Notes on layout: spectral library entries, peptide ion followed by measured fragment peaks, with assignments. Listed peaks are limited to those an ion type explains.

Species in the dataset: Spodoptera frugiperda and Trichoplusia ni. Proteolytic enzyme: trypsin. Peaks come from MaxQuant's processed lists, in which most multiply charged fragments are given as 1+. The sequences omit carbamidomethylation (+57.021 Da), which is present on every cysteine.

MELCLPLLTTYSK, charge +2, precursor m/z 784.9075
261.090	1000 (b2)
922.524	805 (y8)
233.095	368 (a2)
599.302	234 (y5)
1035.606	202 (y9)
374.175	188 (b3)
324.228	176 (internal-LPL)
498.255	165 (y4)
129.103	156 (y1-H2O)
136.076	131 (imm Y)
234.145	128 (y2)
712.391	119 (y6)
133.043	115 (imm C(cam))
1195.638	112 (y10)
147.113	104 (y1)
397.208	89 (y3)
385.152	88 (internal-ELC-H2O)
403.165	75 (internal-ELC)
130.086	65 (y1-NH3)
425.276	59 (internal-PLLT)
387.206	46 (internal-LCL)
534.206	45 (b4)
Match confidence: 99%

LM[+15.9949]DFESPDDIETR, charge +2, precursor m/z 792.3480
932.430	1000 (y8)
845.398	941 (y7)
1323.568	752 (y11)
376.152	613 (b3)
518.293	596 (y4)
276.166	596 (y2)
1061.472	517 (y9)
633.319	467 (y5)
1208.540	456 (y10)
263.069	443 (internal-M[+15.9949]D)
175.119	419 (y1)
261.127	380 (b2)
120.081	272 (imm F)
197.128	247 (b2-CH4SO)
1043.462	219 (y9-H2O)
312.154	200 (b3-CH4SO)
410.137	184 (internal-M[+15.9949]DF)
405.209	153 (y3)
495.227	144 (a4)
235.107	142 (internal-DF-CO)
277.116	137 (internal-FE)
328.112	119 (internal-PDD)
748.345	105 (y6)
1305.557	103 (y11-H2O)
263.101	92 (internal-DF)
158.092	76 (y1-NH3)
392.142	59 (internal-DFE)
523.222	56 (b4)
441.198	49 (internal-PDDI)
539.180	49 (internal-M[+15.9949]DFE)
570.241	48 (internal-PDDIE)
731.317	45 (y6-NH3)
259.139	44 (y2-NH3)
828.370	42 (y7-NH3)
415.146	41 (internal-SPDD)
915.408	41 (y8-NH3)
213.087	39 (internal-PD)
Match confidence: 99%